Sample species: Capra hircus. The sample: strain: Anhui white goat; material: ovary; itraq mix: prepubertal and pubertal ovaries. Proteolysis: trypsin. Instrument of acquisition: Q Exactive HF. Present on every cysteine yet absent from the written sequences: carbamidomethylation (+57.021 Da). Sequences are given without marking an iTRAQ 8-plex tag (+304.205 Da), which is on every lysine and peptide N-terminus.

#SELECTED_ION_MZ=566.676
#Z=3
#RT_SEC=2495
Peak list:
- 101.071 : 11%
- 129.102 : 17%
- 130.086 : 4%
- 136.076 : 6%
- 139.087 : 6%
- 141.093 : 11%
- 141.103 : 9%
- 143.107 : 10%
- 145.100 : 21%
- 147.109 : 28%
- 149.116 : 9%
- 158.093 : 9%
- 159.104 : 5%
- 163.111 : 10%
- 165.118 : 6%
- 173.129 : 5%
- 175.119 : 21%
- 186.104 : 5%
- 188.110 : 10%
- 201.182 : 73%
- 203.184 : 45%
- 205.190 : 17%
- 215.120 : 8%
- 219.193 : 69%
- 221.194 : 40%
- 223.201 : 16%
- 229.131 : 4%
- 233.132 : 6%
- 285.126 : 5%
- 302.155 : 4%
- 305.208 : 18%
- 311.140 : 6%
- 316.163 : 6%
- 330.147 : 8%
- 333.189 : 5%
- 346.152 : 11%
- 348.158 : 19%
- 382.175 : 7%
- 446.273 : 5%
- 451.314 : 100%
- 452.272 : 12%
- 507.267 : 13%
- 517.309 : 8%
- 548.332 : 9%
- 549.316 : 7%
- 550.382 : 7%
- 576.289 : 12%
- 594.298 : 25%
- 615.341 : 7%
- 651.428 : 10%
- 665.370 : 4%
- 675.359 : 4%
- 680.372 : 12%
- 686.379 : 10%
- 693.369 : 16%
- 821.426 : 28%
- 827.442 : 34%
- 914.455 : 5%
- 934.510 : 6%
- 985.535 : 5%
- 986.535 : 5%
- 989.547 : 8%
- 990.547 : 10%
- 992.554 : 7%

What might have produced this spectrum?
SDSVQLLTVK
Assignment confidence: 0.99

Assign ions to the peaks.
immonium Q = 101.071; cleaved tag = 305.208; y1 = 451.314; b2 = 507.267; y2 = 550.382; b3-H2O = 576.289; b3 = 594.298; y3 = 651.428; a4 = 665.370; b4-H2O = 675.359; b4 = 693.369; b5 = 821.426; b6 = 934.510

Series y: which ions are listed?
y1, y2 and y3.

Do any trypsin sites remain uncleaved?
No.

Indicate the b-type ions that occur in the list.
b2, b3, b4, b5 and b6.